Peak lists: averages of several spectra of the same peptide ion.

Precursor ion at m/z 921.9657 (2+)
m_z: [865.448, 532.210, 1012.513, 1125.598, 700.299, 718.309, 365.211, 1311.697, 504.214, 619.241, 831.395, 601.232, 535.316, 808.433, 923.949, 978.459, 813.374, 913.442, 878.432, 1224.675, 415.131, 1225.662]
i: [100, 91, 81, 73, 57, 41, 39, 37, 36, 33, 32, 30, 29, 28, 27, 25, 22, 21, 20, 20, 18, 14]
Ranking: {"AC(cam)SNVSVLFGC(cam)LGIAFK": 0.99}
PTMs: carbamidomethylation on C2 and carbamidomethylation on C11
Order taken from the database: A1-V5, C11-L12, G13-I14, A15-K17
Interpreted peaks: 365.211 (y(3)); 535.316 (y(5)); 808.433 (y(7)); 865.448 (y(8)); 1012.513 (y(9)); 1125.598 (y(10)); 1224.675 (y(11)); 1311.697 (y(12)); 532.210 (b(5)); 619.241 (b(6)); 718.309 (b(7)); 831.395 (b(8)); 978.459 (b(9)); 415.131 (b(4)-H2O); 601.232 (b(6)-H2O); 700.299 (b(7)-H2O); 813.374 (b(8)-H2O); 504.214 (a(5)); 913.442 (prec-NH3^2+); 1225.662 (y(11) iso1)

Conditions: Sample origin: Zea mays. Fragmentation type: CID.